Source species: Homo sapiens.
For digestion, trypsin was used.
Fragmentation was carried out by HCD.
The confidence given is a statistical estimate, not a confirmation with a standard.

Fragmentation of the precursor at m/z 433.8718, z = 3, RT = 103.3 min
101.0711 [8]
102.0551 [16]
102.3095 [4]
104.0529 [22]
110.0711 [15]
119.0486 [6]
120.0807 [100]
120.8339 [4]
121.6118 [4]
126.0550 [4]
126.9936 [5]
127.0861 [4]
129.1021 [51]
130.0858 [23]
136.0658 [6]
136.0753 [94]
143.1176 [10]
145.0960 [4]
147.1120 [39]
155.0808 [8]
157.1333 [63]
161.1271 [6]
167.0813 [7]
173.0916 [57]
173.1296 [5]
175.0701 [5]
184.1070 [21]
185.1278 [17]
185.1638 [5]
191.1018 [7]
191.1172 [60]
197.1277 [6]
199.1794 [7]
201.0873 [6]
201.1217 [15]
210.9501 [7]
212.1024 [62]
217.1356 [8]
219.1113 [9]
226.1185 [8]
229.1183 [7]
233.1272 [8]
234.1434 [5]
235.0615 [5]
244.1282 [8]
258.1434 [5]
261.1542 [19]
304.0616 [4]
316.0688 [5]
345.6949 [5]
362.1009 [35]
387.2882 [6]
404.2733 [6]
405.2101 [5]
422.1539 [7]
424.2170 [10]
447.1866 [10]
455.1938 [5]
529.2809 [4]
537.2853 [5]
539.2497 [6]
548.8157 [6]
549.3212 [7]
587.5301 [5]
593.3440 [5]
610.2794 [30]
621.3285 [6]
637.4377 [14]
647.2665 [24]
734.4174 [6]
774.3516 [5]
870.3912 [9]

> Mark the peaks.
147.1120 -> y1 +K; 261.1542 -> y2 +N; 424.2170 -> y3 +Y; 610.2794 -> y5 +AD; 870.3912 -> y7 +PY; 219.1113 -> b2 +AF; 129.1021 -> y1-18; 130.0858 -> y1-17; 244.1282 -> y2-17; 191.1172 -> a2; 447.1866 -> int PYAD; 120.0807 -> F immonium; 136.0753 -> Y immonium

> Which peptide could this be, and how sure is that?
AFPNPYADYNK
Posterior probability: 99%